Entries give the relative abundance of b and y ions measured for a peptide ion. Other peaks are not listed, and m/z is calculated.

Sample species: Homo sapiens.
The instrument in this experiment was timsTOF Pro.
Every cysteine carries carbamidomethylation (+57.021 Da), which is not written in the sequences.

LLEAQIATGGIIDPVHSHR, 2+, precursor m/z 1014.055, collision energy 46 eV
<pre>
227.175 / 397 (b2)
356.218 / 244 (b3)
399.210 / 497 (y3)
427.255 / 214 (b4)
536.269 / 44 (y4)
555.314 / 262 (b5)
668.398 / 231 (b6)
732.390 / 999 (y6)
739.435 / 126 (b7)
840.483 / 105 (b8)
847.417 / 262 (y7)
897.504 / 122 (b9)
954.525 / 113 (b10)
960.501 / 240 (y8)
1067.609 / 48 (b11)
1073.585 / 105 (y9)
1130.607 / 57 (y10)
1180.694 / 92 (b12)
1187.628 / 96 (y11)
1288.676 / 218 (y12)
1295.721 / 44 (b13)
1359.713 / 148 (y13)
1472.797 / 126 (y14)
</pre>

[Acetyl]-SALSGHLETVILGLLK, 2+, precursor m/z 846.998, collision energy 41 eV
<pre>
260.197 / 429 (y2)
373.281 / 370 (y3)
401.203 / 192 (b4)
430.302 / 429 (y4)
543.386 / 548 (y5)
595.283 / 999 (b6)
656.471 / 274 (y6)
708.367 / 303 (b7)
755.539 / 296 (y7)
837.410 / 385 (b8)
856.587 / 422 (y8)
938.458 / 407 (b9)
985.629 / 318 (y9)
1037.526 / 444 (b10)
1098.713 / 481 (y10)
1150.610 / 259 (b11)
1235.772 / 318 (y11)
1263.694 / 244 (b12)
1292.794 / 89 (y12)
1320.716 / 178 (b13)
1433.800 / 192 (b14)
</pre>

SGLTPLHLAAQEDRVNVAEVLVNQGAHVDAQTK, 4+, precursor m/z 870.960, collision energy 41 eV
<pre>
248.160 / 116 (y2)
258.145 / 417 (b3)
359.193 / 999 (b4)
399.709 / 475 (y7++)
435.227 / 495 (y8++)
447.256 / 630 (y4)
527.767 / 553 (y10++)
562.283 / 349 (y5)
569.329 / 369 (b6)
584.789 / 699 (y11++)
634.323 / 252 (y12++)
661.352 / 495 (y6)
706.388 / 97 (b7)
798.410 / 223 (y7)
819.472 / 504 (b8)
851.947 / 107 (b16++)
869.448 / 204 (y8)
926.469 / 475 (y9)
946.995 / 679 (y18++)
961.547 / 233 (b10)
996.529 / 223 (y19++)
1001.521 / 766 (b19++)
1051.055 / 562 (b20++)
1107.598 / 223 (b21++)
1157.132 / 320 (b22++)
1168.571 / 524 (y11)
1214.153 / 223 (b23++)
1267.639 / 233 (y12)
1278.182 / 252 (b24++)
1306.693 / 97 (b25++)
</pre>

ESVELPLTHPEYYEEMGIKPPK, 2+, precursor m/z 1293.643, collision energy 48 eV
<pre>
341.218 / 414 (y3)
445.193 / 528 (b4)
469.313 / 157 (y4)
768.414 / 999 (b7)
770.459 / 285 (y7)
1006.520 / 143 (b9)
</pre>